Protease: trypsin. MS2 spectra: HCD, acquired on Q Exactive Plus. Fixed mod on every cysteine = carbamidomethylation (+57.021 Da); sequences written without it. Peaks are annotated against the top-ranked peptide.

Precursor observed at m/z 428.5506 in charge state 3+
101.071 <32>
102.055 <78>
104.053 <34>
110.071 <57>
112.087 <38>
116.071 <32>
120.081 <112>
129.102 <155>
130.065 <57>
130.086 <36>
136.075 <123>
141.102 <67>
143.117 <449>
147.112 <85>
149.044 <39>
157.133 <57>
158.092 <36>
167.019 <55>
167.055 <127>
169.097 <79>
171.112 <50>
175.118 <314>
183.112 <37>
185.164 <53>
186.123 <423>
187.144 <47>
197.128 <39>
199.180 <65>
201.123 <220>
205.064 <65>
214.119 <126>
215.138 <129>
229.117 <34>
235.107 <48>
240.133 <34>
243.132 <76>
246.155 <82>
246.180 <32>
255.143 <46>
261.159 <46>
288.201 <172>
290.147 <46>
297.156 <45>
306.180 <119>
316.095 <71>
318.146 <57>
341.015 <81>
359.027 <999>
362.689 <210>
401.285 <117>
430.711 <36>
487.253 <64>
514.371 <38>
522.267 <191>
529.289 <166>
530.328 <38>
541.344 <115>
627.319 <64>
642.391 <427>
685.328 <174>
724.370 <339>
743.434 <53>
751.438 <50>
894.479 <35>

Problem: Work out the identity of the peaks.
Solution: y1 at 175.118, y2 at 290.147, y5 at 627.319, y6 at 724.370, y6(2+) at 362.689, y8 at 894.479, b2 at 243.132, y1-17 at 158.092, a2 at 215.138, immonium E at 102.055, immonium M at 104.053, immonium H at 110.071, immonium R-17 at 112.087

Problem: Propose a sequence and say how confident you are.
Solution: IEM[Oxidation]GLPSLHDR, probability 99%

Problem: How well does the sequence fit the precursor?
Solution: m/z (calc) = 428.5519; error = -3.1 ppm.

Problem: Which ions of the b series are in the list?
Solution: b2.

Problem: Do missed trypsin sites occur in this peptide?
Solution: Zero missed sites.

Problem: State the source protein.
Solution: Nuclear pore complex protein Nup205 (AXG93_977s1120, A0A176WBF7), residues 1532 to 1542.